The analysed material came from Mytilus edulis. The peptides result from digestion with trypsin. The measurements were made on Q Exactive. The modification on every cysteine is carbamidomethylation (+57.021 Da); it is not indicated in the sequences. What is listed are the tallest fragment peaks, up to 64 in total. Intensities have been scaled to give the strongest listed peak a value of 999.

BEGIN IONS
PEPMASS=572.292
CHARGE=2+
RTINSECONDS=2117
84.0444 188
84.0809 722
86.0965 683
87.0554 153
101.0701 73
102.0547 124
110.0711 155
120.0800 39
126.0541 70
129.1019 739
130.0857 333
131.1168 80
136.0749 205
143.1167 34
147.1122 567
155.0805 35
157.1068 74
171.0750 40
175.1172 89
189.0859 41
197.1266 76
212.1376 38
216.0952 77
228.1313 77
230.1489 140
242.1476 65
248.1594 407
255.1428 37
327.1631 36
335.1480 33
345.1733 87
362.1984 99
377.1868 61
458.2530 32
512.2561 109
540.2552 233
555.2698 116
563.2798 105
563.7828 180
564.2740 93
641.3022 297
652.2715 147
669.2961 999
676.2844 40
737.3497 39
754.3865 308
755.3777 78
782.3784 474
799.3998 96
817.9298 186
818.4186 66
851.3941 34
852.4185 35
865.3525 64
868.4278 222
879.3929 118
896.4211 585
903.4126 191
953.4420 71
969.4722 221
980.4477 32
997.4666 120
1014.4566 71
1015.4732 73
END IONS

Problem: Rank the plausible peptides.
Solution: RGYYELNTK
ID confidence: 0.99
Lower-ranked matches: n/a

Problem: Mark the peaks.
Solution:
147.1122  y1+
248.1594  y2+
362.1984  y3+
377.1868  b3+
540.2552  b4+
669.2961  b5+
335.1480  b5++
782.3784  b6+
896.4211  b7+
997.4666  b8+
129.1019  y1-H2O+
130.0857  y1-NH3+
230.1489  y2-H2O+
345.1733  y3-NH3+
458.2530  y4-NH3+
969.4722  y8-H2O+
652.2715  b5-NH3+
879.3929  b7-NH3+
980.4477  b8-NH3+
512.2561  a4+
641.3022  a5+
754.3865  a6+
868.4278  a7+
563.2798  precursor-H2O++
563.7828  precursor-NH3++
216.0952  internal-NT
228.1313  internal-LN
84.0444  imm. E-H2O
84.0809  imm. K-NH3
86.0965  imm. L/I
87.0554  imm. N
102.0547  imm. E
136.0749  imm. Y